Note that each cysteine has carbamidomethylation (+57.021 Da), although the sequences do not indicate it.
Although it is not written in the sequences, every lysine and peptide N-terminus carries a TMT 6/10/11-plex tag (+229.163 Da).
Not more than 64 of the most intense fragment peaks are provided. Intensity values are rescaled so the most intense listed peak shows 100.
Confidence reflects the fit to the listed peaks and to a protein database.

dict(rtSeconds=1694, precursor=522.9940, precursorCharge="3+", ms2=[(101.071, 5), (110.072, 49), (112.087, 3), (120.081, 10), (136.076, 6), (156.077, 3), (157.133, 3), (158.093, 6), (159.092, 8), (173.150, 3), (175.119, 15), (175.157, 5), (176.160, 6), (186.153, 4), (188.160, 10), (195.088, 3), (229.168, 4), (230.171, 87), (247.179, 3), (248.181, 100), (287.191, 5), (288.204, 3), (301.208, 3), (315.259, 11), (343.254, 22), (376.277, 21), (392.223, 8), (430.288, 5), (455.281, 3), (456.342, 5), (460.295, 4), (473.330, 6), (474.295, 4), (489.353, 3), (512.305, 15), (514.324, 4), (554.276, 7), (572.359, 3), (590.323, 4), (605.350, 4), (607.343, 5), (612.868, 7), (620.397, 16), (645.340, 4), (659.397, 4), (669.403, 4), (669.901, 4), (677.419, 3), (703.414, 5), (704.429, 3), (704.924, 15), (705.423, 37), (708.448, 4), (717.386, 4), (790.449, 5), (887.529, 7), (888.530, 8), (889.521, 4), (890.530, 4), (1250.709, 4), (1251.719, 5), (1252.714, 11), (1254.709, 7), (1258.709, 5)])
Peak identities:
376.277	y1 +K
620.397	y3 +PF
612.868	y6(2+) +SCK
343.254	b1 +L
430.288	b2 +S
590.323	b3 +C
474.295	b4(2+) +K
315.259	a1
120.081	Imm-F
230.171	intact tag
Match: LSCKPFK
Reliability: 90%
Theoretical neutral mass: 1565.9572 Da
Precursor mass error: +1.9 ppm
Taxon: Homo sapiens
Neutral mass: 1565.960 Da

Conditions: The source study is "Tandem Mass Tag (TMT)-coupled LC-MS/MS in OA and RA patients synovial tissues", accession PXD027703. Sample from Homo sapiens. Synovial tissue lysed in SDT buffer (SDS, Tris, DTT), trypsin digestion, TMT labelling, high pH reversed-phase fractionation into fractions, LC-MS/MS on Q Exactive. The sample: run type: fraction series; material: synovial tissue; mixed groups: rheumatoid arthritis pools and osteoarthritis pools; extract: high pH reversed-phase peptide fraction. Digestion protease: trypsin. Instrument: Q Exactive (fragmentation by HCD).